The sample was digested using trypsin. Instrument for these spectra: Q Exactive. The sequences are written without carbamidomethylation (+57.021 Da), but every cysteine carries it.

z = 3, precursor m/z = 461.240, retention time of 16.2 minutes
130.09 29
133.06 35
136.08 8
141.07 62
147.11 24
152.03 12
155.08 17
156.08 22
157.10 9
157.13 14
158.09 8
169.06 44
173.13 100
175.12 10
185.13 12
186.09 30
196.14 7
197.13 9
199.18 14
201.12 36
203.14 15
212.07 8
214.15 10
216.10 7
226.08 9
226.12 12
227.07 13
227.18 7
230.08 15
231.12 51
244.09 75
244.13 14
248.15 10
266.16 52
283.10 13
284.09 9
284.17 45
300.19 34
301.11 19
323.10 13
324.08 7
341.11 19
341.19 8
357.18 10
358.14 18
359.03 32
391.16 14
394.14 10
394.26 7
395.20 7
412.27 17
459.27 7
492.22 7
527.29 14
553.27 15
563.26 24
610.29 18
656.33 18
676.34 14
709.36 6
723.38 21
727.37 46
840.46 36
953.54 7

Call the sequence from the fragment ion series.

The precursor is at m/z 461.240, its charge is 3+, and its neutral mass is 1380.698 Da.

y-ion ladder, read starting at the C-terminus, from H2O plus a proton (19.018):
y1 147.11: +128.09 = K
y2 284.17: +137.06 = H
y3 412.27: +128.10 = K
y4 527.29: +115.02 = D
y5 656.33: +129.04 = E
y6 727.37: +71.04 = A
y7 840.46: +113.09 = L/I
y8 953.54: +113.08 = L/I
Difference between MH+ and the last y ion: 428.17 = an open gap

b series read N-terminus first; origin at a proton (1.007):
b2 186.09: +185.08 = a mass that would fit A + N, or G + Q
b3 301.11: +115.02 = D

Given the precursor mass, the b ion at 301.11 and the y ion at 953.54 break bonds that are 128.06 apart: Q

Result: <185.08>DQLLAEDKHK, incomplete where a mass is shown. L stands for leucine or isoleucine, which have the same mass.

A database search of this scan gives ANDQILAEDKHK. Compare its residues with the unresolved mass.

185.08: AN, 185.080 by calculation
Total: 1380.700 Da calculated, 1380.698 Da from the precursor.

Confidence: very strong
Fragment matches: [(130.09, "y1-NH3+"), (147.11, "y1+"), (158.09, "a2+"), (169.06, "b2-NH3+"), (186.09, "b2+"), (266.16, "y2-H2O+"), (283.10, "b3-H2O+"), (284.09, "b3-NH3+"), (284.17, "y2+"), (301.11, "b3+"), (357.18, "internal DQI"), (358.14, "internal NDQ"), (394.26, "y3-H2O+"), (412.27, "y3+"), (527.29, "y4+"), (656.33, "y5+"), (727.37, "y6+"), (840.46, "y7+"), (953.54, "y8+")]